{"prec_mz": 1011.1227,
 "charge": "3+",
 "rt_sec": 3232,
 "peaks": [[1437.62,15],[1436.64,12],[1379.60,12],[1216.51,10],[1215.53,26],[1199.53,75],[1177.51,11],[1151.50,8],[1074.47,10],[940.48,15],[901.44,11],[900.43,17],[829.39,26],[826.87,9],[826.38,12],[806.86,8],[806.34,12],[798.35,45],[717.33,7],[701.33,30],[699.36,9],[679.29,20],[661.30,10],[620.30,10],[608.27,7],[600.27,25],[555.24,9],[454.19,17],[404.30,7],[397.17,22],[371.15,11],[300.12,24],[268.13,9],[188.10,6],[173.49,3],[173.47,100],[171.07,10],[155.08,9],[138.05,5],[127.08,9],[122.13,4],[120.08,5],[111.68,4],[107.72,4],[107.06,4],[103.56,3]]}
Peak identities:
701.33,y_7
829.39,y_9
900.43,y_10
1199.53,y_13
600.27,y_13^2
798.35,y_17^2
826.87,y_18^2
155.08,b_2
268.13,b_3
679.29,b_8
1074.47,b_12
1379.60,b_15
1436.64,b_16
127.08,a_2
171.07,internal P[Oxidation]G
300.12,internal GEP[Oxidation]
371.15,internal P[Oxidation]GSP[Oxidation]
397.17,internal P[Oxidation]PGE
454.19,internal PGEP[Oxidation]G
120.08,imm. F
Best match: GPP[Oxidation]GPP[Oxidation]GSP[Oxidation]GPQGFTGP[Oxidation]PGEP[Oxidation]GEAGAPGAM[Oxidation]GPR, probability 25%; GP[Oxidation]P[Oxidation]GPPGSP[Oxidation]GPQGFTGPP[Oxidation]GEP[Oxidation]GEAGAPGAM[Oxidation]GPR, probability 5%
The fragments leave the site open.
Observed mass: 3030.346 Da

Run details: The sample comes from Labeo rohita. The sample: material: intestine tissue; treatment: vehicle (PBS injection); time: 48 hours post infection. Protein digestion was performed with trypsin. Data were collected with HCD fragmentation on Orbitrap Fusion.